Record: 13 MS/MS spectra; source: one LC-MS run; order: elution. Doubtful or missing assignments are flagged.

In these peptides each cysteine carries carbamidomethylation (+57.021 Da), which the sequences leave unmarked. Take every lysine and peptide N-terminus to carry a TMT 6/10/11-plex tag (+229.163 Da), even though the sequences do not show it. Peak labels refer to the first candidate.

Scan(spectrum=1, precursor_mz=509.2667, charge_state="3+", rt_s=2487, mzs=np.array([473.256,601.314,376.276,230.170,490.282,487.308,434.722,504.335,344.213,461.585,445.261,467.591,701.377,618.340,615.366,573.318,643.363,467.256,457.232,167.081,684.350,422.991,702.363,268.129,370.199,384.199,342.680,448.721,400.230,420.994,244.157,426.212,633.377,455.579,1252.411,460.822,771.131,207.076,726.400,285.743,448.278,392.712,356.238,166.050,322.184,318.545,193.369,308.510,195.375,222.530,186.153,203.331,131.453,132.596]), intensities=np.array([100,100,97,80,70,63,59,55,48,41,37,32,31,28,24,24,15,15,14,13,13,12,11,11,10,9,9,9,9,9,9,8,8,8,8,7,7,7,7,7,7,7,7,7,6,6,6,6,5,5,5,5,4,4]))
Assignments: no assignments
Proposed peptide: no confident match

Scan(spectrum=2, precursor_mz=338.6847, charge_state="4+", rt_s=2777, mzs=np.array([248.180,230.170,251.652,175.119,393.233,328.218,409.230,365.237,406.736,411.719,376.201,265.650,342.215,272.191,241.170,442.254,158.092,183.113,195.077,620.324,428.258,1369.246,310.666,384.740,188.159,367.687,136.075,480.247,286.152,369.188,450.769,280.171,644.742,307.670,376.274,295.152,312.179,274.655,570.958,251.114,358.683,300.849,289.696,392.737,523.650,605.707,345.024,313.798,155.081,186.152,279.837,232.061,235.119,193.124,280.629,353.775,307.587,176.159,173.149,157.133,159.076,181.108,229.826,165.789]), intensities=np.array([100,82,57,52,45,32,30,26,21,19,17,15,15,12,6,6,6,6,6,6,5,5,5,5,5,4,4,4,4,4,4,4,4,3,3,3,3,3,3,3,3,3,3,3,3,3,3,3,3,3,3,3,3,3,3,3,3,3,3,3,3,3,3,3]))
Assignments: 136.075 [Imm-Y], 158.092 [y1-NH3], 175.119 [y1], 230.170 [cleaved tag], 265.650 [b2 2+], 274.655 [y4-NH3 2+], 295.152 [y2-NH3], 312.179 [y2], 365.237 [a1], 367.687 [y6-NH3 2+], 376.201 [y6 2+], 393.233 [b1], 409.230 [y3], 411.719 [y7 2+], 480.247 [y8 2+]
Proposed peptide: YHAGERPHR - very likely
Modified residues: only the fixed ones | Elemental formula: C56[13C]4H91N20[15N]O15 | Calculated mass: 1350.7108 Da | Matched intensity: 45% | Organism: Homo sapiens

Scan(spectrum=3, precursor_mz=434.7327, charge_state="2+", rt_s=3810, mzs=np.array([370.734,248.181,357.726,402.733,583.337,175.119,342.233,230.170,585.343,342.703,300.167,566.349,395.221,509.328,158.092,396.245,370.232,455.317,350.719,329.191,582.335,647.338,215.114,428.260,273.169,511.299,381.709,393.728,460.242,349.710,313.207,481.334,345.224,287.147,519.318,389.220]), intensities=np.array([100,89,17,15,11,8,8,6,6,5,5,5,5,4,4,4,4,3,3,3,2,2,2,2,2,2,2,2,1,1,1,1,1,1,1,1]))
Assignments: no assignments
Proposed peptide: not identified

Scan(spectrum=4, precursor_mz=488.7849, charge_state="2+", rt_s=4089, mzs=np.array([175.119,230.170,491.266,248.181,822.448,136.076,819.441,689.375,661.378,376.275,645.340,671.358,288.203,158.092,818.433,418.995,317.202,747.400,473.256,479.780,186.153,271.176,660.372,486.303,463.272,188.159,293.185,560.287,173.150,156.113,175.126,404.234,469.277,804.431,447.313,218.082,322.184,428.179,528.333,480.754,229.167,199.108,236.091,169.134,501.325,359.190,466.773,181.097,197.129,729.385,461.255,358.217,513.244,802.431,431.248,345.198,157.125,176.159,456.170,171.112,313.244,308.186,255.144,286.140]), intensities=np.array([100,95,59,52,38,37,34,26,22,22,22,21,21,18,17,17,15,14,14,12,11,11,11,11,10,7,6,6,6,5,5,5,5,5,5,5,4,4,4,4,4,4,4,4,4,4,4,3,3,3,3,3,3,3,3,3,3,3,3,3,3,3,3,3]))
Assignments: 158.092 [y1-NH3], 175.119 [y1], 230.170 [cleaved tag], 271.176 [y2-NH3], 286.140 [internal SPT], 288.203 [y2], 317.202 [b1], 404.234 [b2], 463.272 [a3], 469.277 [y4-NH3], 473.256 [b3-H2O], 479.780 [prec-H2O 2+], 486.303 [y4], 491.266 [b3], 660.372 [y6], 671.358 [b5-H2O]
Proposed peptide: SSSPTIR - toss-up

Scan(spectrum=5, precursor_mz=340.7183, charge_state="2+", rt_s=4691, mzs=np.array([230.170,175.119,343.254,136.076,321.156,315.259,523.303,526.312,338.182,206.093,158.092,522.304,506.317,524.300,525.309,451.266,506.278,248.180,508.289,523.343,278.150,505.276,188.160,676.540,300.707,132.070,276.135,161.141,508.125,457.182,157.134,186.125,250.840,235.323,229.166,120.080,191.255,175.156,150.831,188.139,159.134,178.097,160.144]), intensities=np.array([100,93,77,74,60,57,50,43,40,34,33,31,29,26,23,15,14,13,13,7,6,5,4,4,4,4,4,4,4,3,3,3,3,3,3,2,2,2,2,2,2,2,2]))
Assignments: no assignments
Proposed peptide: no confident match

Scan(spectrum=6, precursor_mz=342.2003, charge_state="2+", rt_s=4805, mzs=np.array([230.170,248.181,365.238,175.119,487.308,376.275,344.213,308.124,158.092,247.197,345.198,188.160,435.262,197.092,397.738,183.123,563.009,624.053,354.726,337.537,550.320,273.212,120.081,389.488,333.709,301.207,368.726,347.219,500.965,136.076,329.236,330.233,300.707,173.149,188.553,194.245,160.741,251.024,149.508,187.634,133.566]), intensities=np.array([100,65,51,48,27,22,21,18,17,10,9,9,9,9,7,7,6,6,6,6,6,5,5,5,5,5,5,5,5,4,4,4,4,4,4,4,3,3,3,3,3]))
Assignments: no assignments
Proposed peptide: no reliable match

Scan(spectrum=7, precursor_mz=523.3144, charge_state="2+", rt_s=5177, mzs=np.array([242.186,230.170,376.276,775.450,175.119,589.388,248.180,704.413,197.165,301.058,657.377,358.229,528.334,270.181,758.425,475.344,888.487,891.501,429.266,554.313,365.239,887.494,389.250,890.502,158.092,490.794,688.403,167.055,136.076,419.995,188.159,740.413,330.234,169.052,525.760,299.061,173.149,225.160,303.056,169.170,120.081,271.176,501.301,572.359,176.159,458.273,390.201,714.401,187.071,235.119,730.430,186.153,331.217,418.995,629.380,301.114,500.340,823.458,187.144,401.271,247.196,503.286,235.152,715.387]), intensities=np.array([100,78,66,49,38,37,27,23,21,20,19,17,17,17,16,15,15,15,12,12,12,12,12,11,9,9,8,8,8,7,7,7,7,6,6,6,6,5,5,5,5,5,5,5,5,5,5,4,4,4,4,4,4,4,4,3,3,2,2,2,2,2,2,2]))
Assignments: 158.092 [y1-NH3], 175.119 [y1], 230.170 [cleaved tag], 271.176 [y2-NH3], 330.234 [a1], 358.229 [b1], 389.250 [y3], 401.271 [a2], 429.266 [b2], 500.340 [a3], 528.334 [b3], 629.380 [a4], 657.377 [b4], 688.403 [y6], 730.430 [a5], 740.413 [b5-H2O], 758.425 [b5]
Proposed peptide: QAVETLR - likely

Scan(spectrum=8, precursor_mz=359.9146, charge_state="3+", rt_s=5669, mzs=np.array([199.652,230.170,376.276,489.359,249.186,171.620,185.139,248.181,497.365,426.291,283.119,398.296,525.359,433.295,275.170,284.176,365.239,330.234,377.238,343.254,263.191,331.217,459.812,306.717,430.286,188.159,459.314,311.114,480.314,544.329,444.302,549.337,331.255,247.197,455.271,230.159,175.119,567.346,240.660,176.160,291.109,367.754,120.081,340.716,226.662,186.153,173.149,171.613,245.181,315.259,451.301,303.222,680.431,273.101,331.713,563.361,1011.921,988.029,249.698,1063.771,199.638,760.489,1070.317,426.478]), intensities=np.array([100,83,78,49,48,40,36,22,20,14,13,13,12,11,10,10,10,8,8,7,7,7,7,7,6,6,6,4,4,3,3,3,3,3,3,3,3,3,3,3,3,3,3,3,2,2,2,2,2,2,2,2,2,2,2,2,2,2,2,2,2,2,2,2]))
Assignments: no assignments
Proposed peptide: none found

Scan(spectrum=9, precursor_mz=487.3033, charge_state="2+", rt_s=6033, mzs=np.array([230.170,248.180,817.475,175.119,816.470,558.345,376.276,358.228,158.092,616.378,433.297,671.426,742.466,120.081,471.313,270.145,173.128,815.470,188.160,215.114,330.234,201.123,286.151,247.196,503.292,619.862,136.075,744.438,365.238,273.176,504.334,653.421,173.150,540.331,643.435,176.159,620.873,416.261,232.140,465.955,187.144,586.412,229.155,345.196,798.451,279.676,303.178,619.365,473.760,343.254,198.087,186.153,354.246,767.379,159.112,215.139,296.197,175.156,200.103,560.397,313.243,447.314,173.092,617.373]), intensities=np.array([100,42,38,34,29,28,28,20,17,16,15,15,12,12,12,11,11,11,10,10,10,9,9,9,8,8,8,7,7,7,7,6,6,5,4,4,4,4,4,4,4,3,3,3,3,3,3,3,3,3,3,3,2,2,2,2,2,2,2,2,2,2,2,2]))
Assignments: 158.092 [y1-NH3], 175.119 [y1], 215.114 [y2-NH3], 230.170 [cleaved tag], 232.140 [y2], 286.151 [y3-NH3], 303.178 [y3], 330.234 [a1], 358.228 [b1], 416.261 [y4], 471.313 [b2], 503.292 [y5], 540.331 [b3-H2O], 558.345 [b3], 616.378 [y6], 643.435 [a4], 653.421 [b4-H2O], 671.426 [b4], 742.466 [b5]
Proposed peptide: QLSLAGR - very likely
Modified residues: only the fixed ones | Elemental formula: C39[13C]4H77N12[15N]O12 | Calculated mass: 972.5919 Da | Matched intensity: 48%

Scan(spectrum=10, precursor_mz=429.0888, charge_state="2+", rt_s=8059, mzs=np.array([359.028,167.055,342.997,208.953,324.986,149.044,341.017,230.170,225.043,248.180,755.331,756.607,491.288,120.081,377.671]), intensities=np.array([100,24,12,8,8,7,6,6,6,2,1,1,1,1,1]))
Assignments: no assignments
Proposed peptide: unassigned

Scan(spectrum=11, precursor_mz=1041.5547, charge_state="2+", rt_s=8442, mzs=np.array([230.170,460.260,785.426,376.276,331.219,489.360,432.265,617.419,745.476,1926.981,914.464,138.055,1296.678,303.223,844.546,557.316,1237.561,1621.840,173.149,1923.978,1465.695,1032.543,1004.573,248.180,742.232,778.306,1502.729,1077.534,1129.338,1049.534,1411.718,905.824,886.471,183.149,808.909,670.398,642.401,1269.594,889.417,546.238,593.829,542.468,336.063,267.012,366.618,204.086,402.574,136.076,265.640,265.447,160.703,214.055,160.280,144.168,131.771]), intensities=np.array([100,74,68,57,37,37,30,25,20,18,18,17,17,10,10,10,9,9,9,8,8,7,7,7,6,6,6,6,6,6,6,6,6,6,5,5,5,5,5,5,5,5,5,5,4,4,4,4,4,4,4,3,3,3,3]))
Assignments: no assignments
Proposed peptide: unknown

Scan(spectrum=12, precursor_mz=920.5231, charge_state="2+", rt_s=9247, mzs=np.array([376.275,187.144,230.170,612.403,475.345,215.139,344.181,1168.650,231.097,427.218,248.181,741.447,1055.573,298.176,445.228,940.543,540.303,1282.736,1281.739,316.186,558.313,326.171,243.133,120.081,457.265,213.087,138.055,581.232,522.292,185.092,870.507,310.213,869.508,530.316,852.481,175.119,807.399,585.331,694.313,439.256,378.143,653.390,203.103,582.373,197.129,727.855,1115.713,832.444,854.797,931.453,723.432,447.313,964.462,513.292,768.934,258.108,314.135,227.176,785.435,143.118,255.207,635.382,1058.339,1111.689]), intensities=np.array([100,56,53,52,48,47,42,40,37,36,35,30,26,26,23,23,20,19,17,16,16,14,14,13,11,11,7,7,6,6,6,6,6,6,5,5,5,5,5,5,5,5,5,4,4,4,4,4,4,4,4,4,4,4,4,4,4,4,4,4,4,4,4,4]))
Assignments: no assignments
Proposed peptide: unassigned

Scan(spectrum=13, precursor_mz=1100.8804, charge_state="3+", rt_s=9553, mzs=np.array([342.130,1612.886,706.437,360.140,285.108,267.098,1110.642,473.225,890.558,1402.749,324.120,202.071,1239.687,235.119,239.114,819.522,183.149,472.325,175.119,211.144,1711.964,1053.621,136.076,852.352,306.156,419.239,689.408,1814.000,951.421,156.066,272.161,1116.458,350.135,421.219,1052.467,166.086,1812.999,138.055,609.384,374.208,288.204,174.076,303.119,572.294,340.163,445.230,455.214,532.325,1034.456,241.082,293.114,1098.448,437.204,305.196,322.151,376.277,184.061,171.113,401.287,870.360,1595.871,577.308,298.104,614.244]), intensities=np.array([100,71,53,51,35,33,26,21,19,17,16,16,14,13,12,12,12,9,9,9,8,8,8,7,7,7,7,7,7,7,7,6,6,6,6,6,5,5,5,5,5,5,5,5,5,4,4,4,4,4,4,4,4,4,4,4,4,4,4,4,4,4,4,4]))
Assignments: no assignments
Proposed peptide: unassigned

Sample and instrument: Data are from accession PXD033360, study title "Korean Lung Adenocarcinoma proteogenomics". The sample under study is from Homo sapiens. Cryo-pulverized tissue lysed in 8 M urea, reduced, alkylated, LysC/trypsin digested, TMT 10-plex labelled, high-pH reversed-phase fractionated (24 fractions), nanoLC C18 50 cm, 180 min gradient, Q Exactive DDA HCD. Sample conditions: material: lung tissue; clinical group: never-smoker lung adenocarcinoma without EGFR or ALK alteration; extract: tryptic peptides, high-pH reversed-phase fraction, global proteome; fraction: 3. Protease for the digest: trypsin. Mass spectrometer: Q Exactive. Fragmentation method: HCD.